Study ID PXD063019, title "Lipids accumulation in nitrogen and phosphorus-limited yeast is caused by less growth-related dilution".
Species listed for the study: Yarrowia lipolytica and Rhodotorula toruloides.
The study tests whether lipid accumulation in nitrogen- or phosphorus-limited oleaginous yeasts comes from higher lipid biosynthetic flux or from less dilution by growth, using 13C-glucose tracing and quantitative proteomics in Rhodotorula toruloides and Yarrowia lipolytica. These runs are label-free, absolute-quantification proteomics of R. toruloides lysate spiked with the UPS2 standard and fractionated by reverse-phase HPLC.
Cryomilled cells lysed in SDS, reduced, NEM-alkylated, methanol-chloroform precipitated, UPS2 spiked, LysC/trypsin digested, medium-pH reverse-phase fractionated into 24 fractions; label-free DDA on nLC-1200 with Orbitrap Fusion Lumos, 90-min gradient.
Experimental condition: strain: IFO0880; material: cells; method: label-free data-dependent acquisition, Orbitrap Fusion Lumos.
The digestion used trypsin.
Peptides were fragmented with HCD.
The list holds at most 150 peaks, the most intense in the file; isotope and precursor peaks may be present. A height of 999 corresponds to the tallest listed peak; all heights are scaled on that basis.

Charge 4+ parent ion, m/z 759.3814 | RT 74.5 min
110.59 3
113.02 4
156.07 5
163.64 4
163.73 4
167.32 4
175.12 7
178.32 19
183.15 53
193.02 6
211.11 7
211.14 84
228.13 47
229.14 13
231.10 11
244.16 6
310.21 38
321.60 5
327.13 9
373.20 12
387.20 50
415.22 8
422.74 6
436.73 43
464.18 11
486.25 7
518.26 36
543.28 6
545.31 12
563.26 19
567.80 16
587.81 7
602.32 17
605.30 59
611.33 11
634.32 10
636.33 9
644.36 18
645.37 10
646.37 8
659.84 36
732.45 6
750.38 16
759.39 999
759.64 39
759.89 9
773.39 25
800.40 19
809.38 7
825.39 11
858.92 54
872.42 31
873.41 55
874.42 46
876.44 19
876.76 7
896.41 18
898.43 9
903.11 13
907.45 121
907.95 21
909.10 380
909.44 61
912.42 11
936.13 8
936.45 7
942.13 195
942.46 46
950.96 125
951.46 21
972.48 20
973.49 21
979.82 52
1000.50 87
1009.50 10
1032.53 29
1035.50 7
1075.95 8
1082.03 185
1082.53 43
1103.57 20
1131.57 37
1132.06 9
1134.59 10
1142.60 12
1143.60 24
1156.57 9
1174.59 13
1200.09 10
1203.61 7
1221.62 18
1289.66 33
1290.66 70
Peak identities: 175.12 y1; 732.45 y6; 602.32 y10²⁺; 907.45 y15²⁺; 605.30 y15³⁺; 950.96 y16²⁺; 634.32 y16³⁺; 1000.50 y17²⁺; 1082.03 y18²⁺; 1131.57 y19²⁺; 1200.09 y20²⁺; 800.40 y20³⁺; 876.76 y22³⁺; 909.10 y23³⁺; 942.13 y24³⁺; 979.82 y25³⁺; 211.14 b2; 310.21 b3; 636.33 b6; 773.39 b7; 387.20 b7²⁺; 436.73 b8²⁺; 518.26 b9²⁺; 1134.59 b10; 567.80 b10²⁺; 1221.62 b11; 659.84 b12²⁺; 858.92 b15²⁺; 422.74 y7-NH3²⁺; 898.43 y15-H2O²⁺; 1203.61 b11-H2O; 183.15 a2; 327.13 internal PND; 464.18 internal PNDH; 563.26 internal PNDHV; 907.95 y15²⁺ iso1; 909.44 y23³⁺ iso1; 942.46 y24³⁺ iso1; 951.46 y16²⁺ iso1; 1082.53 y18²⁺ iso1; 1132.06 y19²⁺ iso1
Candidate peptides:
  PLVPNDHVYVSPPWDDREGEPYLIAR 99%
Mods: none
Formula: C139H204N36O41
Mass error: -0.7 ppm
Matched intensity: 53%
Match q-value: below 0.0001
Observed mass: 3033.496 Da
Order taken from the database: N5-D6, P13-D15, R17-E20, P21-A25